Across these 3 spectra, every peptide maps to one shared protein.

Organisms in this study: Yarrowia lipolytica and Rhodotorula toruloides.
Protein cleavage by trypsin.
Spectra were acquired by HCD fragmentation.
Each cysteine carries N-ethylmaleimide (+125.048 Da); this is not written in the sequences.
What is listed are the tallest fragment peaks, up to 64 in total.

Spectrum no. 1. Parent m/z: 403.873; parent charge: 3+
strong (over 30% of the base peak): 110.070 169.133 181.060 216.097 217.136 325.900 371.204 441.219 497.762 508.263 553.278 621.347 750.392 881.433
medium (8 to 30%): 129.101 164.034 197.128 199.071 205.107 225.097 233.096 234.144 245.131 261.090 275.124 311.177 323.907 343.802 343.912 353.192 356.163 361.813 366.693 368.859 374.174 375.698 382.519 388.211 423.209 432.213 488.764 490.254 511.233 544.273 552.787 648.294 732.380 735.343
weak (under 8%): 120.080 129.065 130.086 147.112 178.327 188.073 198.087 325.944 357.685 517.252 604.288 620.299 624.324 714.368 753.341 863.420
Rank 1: SQIMELHHSK
Probability correct: 99%
Fragment matches: Imm-H (110.070) | y(1)-H2O (129.101) | y(1)-NH3 (130.086) | y(1) (147.112) | b(2)-H2O (198.087) | b(2)-NH3 (199.071) | b(2) (216.097) | internal-IM-CO (217.136) | internal-HS (225.097) | internal-ME-CO (233.096) | y(2) (234.144) | internal-IM (245.131) | internal-ME (261.090) | internal-HH (275.124) | y(5) 2+ (311.177) | y(3)-H2O (353.192) | internal-IME-H2O (356.163) | y(6)-H2O 2+ (366.693) | y(3) (371.204) | internal-IME (374.174) | y(6) 2+ (375.698) | internal-LHH (388.211) | y(7)-H2O 2+ (432.213) | y(7) 2+ (441.219) | y(4)-H2O (490.254) | y(8) 2+ (497.762) | y(4) (508.263) | internal-MELH (511.233) | internal-ELHH (517.252) | y(9)-H2O 2+ (552.787) | y(9)-NH3 2+ (553.278) | y(5) (621.347) | y(6)-H2O (732.380) | y(6) (750.392) | y(7)-H2O (863.420) | y(7) (881.433)

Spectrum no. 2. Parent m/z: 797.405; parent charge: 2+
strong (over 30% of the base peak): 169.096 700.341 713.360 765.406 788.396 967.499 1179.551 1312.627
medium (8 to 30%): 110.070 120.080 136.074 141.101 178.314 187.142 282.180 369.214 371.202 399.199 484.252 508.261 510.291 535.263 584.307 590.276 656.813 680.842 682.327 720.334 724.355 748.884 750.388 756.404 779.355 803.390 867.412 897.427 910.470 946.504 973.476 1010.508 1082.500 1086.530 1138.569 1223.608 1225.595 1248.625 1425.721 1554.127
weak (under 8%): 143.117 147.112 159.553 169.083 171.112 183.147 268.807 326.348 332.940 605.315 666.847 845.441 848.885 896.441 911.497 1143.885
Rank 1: PAISSQIM[Oxidation]ELHHSK
Probability correct: 99%
Fragment matches: Imm-H (110.070) | a(2) (141.101) | y(1) (147.112) | b(2) (169.096) | b(3) (282.180) | b(4) (369.214) | y(3) (371.202) | y(4) (508.261) | b(6) (584.307) | y(11) 2+ (656.813) | b(12) 2+ (680.842) | y(12) 2+ (713.360) | b(13) 2+ (724.355) | y(13) 2+ (748.884) | y(6) (750.388) | prec-CH4SO 2+ (765.406) | prec-H2O 2+ (788.396) | y(7) (897.427) | y(8)-CH4SO (946.504) | b(9) (973.476) | y(8) (1010.508) | b(10) (1086.530) | y(9) (1138.569) | b(11) (1223.608) | y(10) (1225.595) | y(11)-CH4SO (1248.625) | y(11) (1312.627) | y(12) (1425.721)

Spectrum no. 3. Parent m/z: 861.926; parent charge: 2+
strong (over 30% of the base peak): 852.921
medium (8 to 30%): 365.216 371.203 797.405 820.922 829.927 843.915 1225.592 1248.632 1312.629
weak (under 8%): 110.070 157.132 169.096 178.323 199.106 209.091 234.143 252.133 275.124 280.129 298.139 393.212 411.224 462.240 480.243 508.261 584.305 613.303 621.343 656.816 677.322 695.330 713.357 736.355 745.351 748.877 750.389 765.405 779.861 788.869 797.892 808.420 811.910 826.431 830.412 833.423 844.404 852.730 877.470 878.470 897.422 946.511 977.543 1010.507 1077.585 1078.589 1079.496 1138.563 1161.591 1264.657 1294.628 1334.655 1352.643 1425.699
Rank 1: EPAISSQIM[Oxidation]ELHHSK
Probability correct: 99%
Fragment matches: Imm-H (110.070) | internal-PA (169.096) | a(2) (199.106) | b(2)-H2O (209.091) | y(2) (234.143) | internal-HH (275.124) | b(3)-H2O (280.129) | b(3) (298.139) | y(3) (371.203) | b(4)-H2O (393.212) | b(4) (411.224) | b(5)-H2O (480.243) | y(4) (508.261) | internal-PAISSQ (584.305) | y(10) 2+ (613.303) | y(5) (621.343) | y(11) 2+ (656.816) | b(7)-H2O (695.330) | b(13)-H2O 2+ (736.355) | b(13) 2+ (745.351) | y(13) 2+ (748.877) | y(6) (750.389) | y(14)-CH4SO 2+ (765.405) | b(14)-H2O 2+ (779.861) | b(14) 2+ (788.869) | y(14) 2+ (797.405) | b(8)-H2O (808.420) | b(8) (826.431) | prec-CH4SO 2+ (829.927) | y(7)-CH4SO (833.423) | prec-H2O 2+ (852.921) | y(7) (897.422) | y(8)-CH4SO (946.511) | y(8) (1010.507) | y(9) (1138.563) | y(10)-CH4SO (1161.591) | y(10) (1225.592) | y(11)-CH4SO (1248.632) | y(11)-H2O (1294.628) | y(11) (1312.629) | b(12)-H2O (1334.655) | b(12) (1352.643) | y(12) (1425.699)

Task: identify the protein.
Superoxide dismutase (AAT19DRAFT_15909, A0A2T0A5F0, Rhodotorula toruloides).

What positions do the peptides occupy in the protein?
EPAISSQIMELHHSK (30-44), PAISSQIMELHHSK (31-44), SQIMELHHSK (35-44).

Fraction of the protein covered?
In residues: 15 of 212, or 7%.